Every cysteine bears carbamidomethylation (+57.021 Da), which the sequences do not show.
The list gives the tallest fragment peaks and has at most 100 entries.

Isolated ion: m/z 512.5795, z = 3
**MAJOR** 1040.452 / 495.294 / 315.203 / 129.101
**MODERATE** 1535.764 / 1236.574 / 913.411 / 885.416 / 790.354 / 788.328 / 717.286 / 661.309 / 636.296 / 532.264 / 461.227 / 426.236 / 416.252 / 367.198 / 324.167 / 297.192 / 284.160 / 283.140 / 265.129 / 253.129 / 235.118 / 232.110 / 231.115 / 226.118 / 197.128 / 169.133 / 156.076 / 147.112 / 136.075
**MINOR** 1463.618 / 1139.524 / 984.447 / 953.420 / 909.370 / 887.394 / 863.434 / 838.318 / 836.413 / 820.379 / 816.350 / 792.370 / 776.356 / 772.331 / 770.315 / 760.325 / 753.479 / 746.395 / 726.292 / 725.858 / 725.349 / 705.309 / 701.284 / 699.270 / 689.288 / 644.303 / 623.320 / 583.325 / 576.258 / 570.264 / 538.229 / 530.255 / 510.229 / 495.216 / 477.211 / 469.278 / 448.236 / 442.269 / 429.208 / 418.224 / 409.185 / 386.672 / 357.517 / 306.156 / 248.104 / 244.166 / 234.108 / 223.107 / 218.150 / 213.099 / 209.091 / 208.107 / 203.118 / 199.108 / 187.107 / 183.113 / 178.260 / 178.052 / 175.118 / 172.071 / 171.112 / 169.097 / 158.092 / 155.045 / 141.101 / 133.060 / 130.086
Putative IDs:
1) GNKPVSYEEAHAPH: 99%
Formula: C67H98N20O22
Calculated monoisotopic mass: 1534.7165 Da
Backbone bonds with an ion: 12 of 13
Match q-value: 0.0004
Protein match: Small ribosomal subunit protein uS3m (Mrps24, Q9CQV5)
Location: 47-60
Protein's organism: Mus musculus
Precursor neutral mass: 1534.717 Da
Order not fixed by the main ion series: G1-N2
Annotated peaks:
156.076: y1 +H
253.129: y2 +P
324.167: y3 +A
461.227: y4 +H
231.115: y4++
532.264: y5 +A
661.309: y6 +E
790.354: y7 +E
953.420: y8 +Y
477.211: y8++
1040.452: y9 +S
1139.524: y10 +V
570.264: y10++
1236.574: y11 +P
172.071: b2 +GN
583.325: b6
746.395: b7 +Y
235.118: y2-H2O
306.156: y3-H2O
772.331: y7-H2O
386.672: y7-H2O++
155.045: b2-NH3
283.140: b3-NH3
429.208: b8-H2O++
284.160: int(PVS)
409.185: int(EAHA)
705.309: int(PVSYEE)
136.075: Imm-Y

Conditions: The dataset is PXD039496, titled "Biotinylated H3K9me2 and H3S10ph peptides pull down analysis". The sample was prepared from Mus musculus. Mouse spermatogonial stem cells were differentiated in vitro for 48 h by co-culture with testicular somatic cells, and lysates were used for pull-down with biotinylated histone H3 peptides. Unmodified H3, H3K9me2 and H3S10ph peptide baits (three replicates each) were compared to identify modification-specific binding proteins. Enzymatic digestion was performed using trypsin. Recorded on Orbitrap Fusion Lumos. Processing: isotope clusters collapsed and converted to charge 1; other peaks left as measured.